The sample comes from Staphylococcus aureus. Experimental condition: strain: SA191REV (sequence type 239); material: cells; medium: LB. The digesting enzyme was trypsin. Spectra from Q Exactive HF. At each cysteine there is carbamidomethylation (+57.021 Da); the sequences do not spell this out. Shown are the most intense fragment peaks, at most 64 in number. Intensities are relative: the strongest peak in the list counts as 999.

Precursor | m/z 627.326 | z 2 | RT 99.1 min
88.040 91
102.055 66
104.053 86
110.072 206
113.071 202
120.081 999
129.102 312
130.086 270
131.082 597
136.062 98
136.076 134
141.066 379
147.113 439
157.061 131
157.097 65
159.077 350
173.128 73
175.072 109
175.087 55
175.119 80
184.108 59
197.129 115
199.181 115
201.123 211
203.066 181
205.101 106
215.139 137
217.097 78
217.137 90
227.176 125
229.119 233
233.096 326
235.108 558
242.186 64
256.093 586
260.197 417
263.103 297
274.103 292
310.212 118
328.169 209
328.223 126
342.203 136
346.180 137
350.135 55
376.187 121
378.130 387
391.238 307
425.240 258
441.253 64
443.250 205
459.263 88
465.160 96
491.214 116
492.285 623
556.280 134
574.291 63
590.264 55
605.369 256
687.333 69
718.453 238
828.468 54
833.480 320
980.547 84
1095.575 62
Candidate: ASDFDLITMIK, probability 99%
Calculated monoisotopic mass: 1252.6373 Da | Cleavages seen: 9 of 10 | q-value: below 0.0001
Fragment matches: Imm-D 88.040, Imm-M 104.053, Imm-F 120.081, y1-H2O 129.102, y1-NH3 130.086, a2 131.082, b2-H2O 141.066, y1 147.113, b2 159.077, int(SD-CO) 175.072, int(IT-H2O) 197.129, int(LI-CO) 199.181, int(DL-CO) 201.123, int(SD) 203.066, int(TM-CO) 205.101, int(IT) 215.139, int(LI) 227.176, int(DL) 229.119, int(TM) 233.096, int(DF-CO) 235.108, y2-H2O 242.186, b3-H2O 256.093, y2 260.197, int(DF) 263.103, b3 274.103, int(LIT-H2O) 310.212, int(ITM-H2O) 328.169, int(LIT) 328.223, int(DLI) 342.203, int(ITM) 346.180, int(SDF) 350.135, int(FDL) 376.187, int(DFD) 378.130, y3 391.238, int(DLIT) 443.250, int(LITM) 459.263, int(SDFD) 465.160, int(DFDL) 491.214, y4 492.285, y5 605.369, y6 718.453, y7 833.480, y8 980.547, y9 1095.575